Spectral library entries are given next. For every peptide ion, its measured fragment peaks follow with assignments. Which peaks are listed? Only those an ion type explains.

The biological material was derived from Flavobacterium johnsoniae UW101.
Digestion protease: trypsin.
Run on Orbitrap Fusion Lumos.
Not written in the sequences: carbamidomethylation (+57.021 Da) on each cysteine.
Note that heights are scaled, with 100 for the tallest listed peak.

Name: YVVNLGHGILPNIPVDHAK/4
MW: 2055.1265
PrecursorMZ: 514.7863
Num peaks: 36
169.133 5 int PV-CO
184.107 7 int PN-CO
197.128 3 int PV
209.102 7 int HA
212.102 31 int PN
218.149 4 y2
225.097 3 int DH-CO
235.143 47 a2
253.092 6 int DH
263.138 18 b2
312.155 3 int PVD
324.129 4 int DHA
324.676 3 y6-H2O^2
325.185 5 int LPN
333.681 24 y6^2
337.197 3 y3-H2O
355.207 19 y3
420.721 3 b8^2
438.233 4 y8-H2O^2
449.212 10 int PVDH
470.233 16 y4
477.260 4 b9^2
520.249 17 int PVDHA
569.302 13 y5
648.344 9 y6-H2O
666.353 100 y6
779.436 3 y7
783.410 3 b7
840.432 8 b8
925.518 4 a9
936.489 3 b9-NH3
953.514 23 b9
990.531 4 y9
1049.576 4 b10-NH3
1066.597 37 b10
1277.689 4 b12
Est. probability: 0.99

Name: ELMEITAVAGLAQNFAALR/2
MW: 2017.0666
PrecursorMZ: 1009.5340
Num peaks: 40
175.118 25 y1
215.138 18 a2
225.122 5 b2-H2O
228.133 4 int VAG
233.094 4 int ME-CO
243.132 25 b2
245.130 4 int LM
261.088 41 int ME
272.158 3 int TAV
288.202 5 y2
326.169 6 int EIT-H2O
344.179 5 int EIT
356.162 16 b3-H2O
359.238 8 y3
374.172 24 b3
404.190 3 int NFAA
415.216 4 int EITA
430.275 6 y4
461.212 3 int AQNF
475.217 7 a4
485.203 8 b4-H2O
503.214 15 b4
588.301 4 a5
616.299 3 b5
674.357 5 y6-NH3
691.384 11 y6
770.371 4 b7-H2O
788.377 4 b7
819.442 18 y7
890.478 35 y8
1003.562 14 y9
1043.558 3 y10-NH3
1044.556 4 y10-NH3 iso1
1060.581 96 y10
1131.618 100 y11
1230.684 50 y12
1301.722 37 y13
1402.766 60 y14
1515.852 16 y15
1644.901 8 y16
Est. probability: 0.99

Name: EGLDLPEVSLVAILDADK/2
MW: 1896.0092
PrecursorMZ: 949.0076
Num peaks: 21
187.071 24 b2
244.129 19 y2-H2O
282.143 37 b3-H2O
286.138 38 int GLD
300.154 18 b3
300.190 21 int VSL
326.170 76 int DLP
333.176 23 y3
371.228 37 int SLVA
397.169 71 b4-H2O
413.204 24 int PEVS
415.181 71 b4
448.201 25 y4
526.284 38 int PEVSL
561.285 39 y5
745.403 69 y7
844.469 40 y8
957.557 26 y9
1044.592 30 y10
1369.752 100 y13
1464.828 28 y14-H2O
Est. probability: 0.99

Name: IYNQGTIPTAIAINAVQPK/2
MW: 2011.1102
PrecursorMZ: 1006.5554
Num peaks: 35
186.086 6 int QG
243.107 29 int NQ
244.164 24 y2
249.158 28 a2
252.133 7 int PTA-H2O
270.143 13 int PTA
277.153 17 b2
278.112 13 int YN
299.170 10 int AIN
300.129 7 int NQG
354.211 16 y3-H2O
355.196 21 y3-NH3
370.207 16 int AINA
372.222 13 y3
383.227 21 int IPTA
391.195 12 b3
401.176 7 int NQGT
406.170 8 int YNQ
454.264 35 y4-NH3
471.290 9 y4
519.255 7 b4
542.327 8 y5
567.347 24 int PTAIAI
639.344 8 y6-NH3
656.369 22 y6
659.311 13 b6-H2O
752.426 23 y7-NH3
769.453 11 y7
840.488 17 y8
953.571 7 y9
1205.682 9 y12-NH3
1222.707 100 y12
1335.790 9 y13
1493.855 7 y15
1494.864 7 y15 iso1
Est. probability: 0.99

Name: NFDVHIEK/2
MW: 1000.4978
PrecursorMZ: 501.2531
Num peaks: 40
110.070 24 immonium H
120.080 54 immonium F
129.101 20 y1-H2O
130.085 12 y1-NH3
147.112 24 y1
223.154 9 int HI-CO
234.123 100 a2
235.107 7 int FD-CO
237.134 11 int VH
245.091 10 b2-NH3
251.149 17 int HI
258.144 17 y2-H2O
262.117 19 b2
263.101 6 int FD
276.154 14 y2
313.186 5 y5^2
350.217 11 int VHI
352.160 59 int DVH
360.117 4 b3-NH3
362.181 7 int HIE-H2O
377.144 11 b3
380.191 9 int HIE
389.238 24 y3
435.228 4 y7-H2O^2
444.233 11 y7^2
465.244 24 int DVHI
479.259 7 int VHIE
492.742 4 precursor-NH3^2
499.228 10 int FDVH
508.286 4 y4-H2O
526.296 37 y4
585.275 4 a5
596.243 3 b5-NH3
613.270 6 b5
625.364 34 y5
722.380 6 y6-H2O
723.368 3 y6-NH3
726.354 3 b6
740.390 86 y6
887.458 16 y7
Est. probability: 0.99

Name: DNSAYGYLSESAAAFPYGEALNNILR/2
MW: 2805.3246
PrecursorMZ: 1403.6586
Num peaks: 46
175.118 6 y1
202.081 2 a2
221.091 2 int YG
230.076 3 b2
273.118 2 int NSA
288.202 5 y2
299.097 8 b3-H2O
317.108 3 b3
370.134 8 b4-H2O
384.154 3 int YGY
388.144 4 b4
401.285 2 y3
447.186 2 int PYGE
498.301 2 y4-NH3
515.327 3 y4
518.223 2 int PYGEA
551.208 2 b5
590.217 3 b6-H2O
591.203 4 b6-NH3
608.228 2 b6
612.344 2 y5-NH3
629.370 5 y5
742.453 4 y6
753.281 3 b7-H2O
754.266 5 b7-NH3
771.290 4 b7
813.490 13 y7
866.363 2 b8-H2O
867.350 4 b8-NH3
884.371 2 b8
942.530 3 y8
999.552 10 y9
1162.615 4 y10
1241.656 3 y11-H2O
1242.645 6 y11-NH3
1259.666 100 y11
1388.723 2 y12-H2O
1389.717 3 y12-NH3
1406.733 39 y12
1477.769 23 y13
1531.794 2 y14-NH3
1548.806 19 y14
1619.841 8 y15
1706.872 13 y16
1835.910 4 y17
1922.944 11 y18
Est. probability: 0.99